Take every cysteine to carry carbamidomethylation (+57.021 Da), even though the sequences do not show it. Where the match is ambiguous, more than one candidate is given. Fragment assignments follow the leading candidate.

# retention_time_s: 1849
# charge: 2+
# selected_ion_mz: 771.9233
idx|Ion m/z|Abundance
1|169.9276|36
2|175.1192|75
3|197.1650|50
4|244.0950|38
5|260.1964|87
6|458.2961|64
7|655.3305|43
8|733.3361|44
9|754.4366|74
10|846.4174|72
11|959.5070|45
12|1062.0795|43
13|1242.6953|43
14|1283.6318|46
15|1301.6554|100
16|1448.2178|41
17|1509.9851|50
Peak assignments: y2+ = 260.20; y6+ = 733.34; y7+ = 846.42; y8+ = 959.51; y11+ = 1301.66; b11+ = 1283.63
Potential peptides:
#1 KILNDIINEDDIK | 90%
Chemical formula: C67H115N17O24
Theoretical neutral mass: 1541.8301 Da
Precursor mass error: +1.3 ppm
Explained intensity: 41%
Bonds covered: 5 of 12
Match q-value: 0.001
Residues whose order the peaks leave open: K1-I2, L3-D5, N8-D11, I12-K13

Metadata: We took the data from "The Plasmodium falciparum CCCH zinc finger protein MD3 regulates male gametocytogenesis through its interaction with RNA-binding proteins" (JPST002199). Recorded for this sample: organism: Plasmodium falciparum. Proteins were cut into peptides with trypsin. The method of fragmentation was HCD.